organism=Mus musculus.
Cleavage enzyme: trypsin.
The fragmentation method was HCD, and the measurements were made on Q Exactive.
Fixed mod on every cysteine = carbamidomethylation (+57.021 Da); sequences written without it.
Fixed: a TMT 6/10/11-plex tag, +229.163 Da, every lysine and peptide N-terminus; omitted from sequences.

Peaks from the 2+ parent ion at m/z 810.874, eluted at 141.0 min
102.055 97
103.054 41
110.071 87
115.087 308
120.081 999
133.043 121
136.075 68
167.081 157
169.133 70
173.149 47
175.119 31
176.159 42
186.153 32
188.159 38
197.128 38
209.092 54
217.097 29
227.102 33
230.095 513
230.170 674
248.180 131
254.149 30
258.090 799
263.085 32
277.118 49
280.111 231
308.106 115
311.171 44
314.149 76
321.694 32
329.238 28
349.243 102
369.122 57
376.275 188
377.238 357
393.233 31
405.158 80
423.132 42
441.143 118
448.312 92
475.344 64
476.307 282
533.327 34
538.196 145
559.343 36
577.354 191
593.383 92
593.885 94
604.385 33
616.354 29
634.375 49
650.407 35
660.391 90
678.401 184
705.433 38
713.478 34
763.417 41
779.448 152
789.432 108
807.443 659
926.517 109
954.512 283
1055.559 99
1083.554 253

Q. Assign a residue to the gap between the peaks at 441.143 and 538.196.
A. The difference is 97.053, which corresponds to proline (P), residue mass 97.053.

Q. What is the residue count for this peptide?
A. Its length is 11 residues.

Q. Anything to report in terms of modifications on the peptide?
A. No modification to report.

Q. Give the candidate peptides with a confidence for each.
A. FVTTEFEPCFD
Reliability: secure
Could also be: none

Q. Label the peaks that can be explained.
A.
mz,ion
102.055,imm E
120.081,imm F
133.043,imm C(cam)
209.092,EP-H2O internal
227.102,EP internal
230.095,PC-CO internal
230.170,cleaved tag
258.090,PC internal
277.118,EF internal
280.111,CF-CO internal
308.106,CF internal
349.243,a1
377.238,b1
405.158,PCF internal
423.132,y3-H2O
441.143,y3
448.312,a2
476.307,b2
538.196,y4
559.343,b3-H2O
577.354,b3
650.407,a4
660.391,b4-H2O
678.401,b4
779.448,a5
789.432,b5-H2O
807.443,b5
926.517,a6
954.512,b6
1055.559,a7
1083.554,b7